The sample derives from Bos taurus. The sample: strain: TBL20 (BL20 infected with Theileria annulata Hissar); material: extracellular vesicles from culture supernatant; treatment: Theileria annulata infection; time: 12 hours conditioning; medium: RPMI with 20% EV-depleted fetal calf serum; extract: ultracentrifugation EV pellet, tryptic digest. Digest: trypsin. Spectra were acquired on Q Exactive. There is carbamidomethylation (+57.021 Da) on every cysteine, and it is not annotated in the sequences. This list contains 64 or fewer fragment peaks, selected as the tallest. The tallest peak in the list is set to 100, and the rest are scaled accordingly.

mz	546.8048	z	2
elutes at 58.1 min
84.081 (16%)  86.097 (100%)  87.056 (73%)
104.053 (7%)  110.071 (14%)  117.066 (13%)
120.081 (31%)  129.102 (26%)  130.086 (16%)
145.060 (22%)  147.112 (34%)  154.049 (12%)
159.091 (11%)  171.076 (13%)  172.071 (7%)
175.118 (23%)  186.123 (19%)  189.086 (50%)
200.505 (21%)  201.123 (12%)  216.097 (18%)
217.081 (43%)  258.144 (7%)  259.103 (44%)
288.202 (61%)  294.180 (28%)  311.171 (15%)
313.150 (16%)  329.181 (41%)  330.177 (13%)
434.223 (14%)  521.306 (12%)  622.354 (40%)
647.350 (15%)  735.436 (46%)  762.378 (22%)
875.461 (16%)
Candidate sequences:
#1 SGNVITNLFK (confidence 99%)
Modifications: none
Precursor mass error: -2.3 ppm
Bond coverage: 7 of 9
From protein: CD81 antigen (CD81, Q3ZCD0)
Location: 178-187
Protein's organism: Bos taurus
Marked peaks:
y1 147.11
y2 294.18
y4 521.31
y5 622.35
y6 735.44
b2 145.06
b3 259.10
y1-H2O 129.10
y1-NH3 130.09
a2 117.07
internal ITN-H2O 311.17
internal ITN 329.18
K-NH3 immonium 84.08
L/I immonium 86.10
N immonium 87.06
F immonium 120.08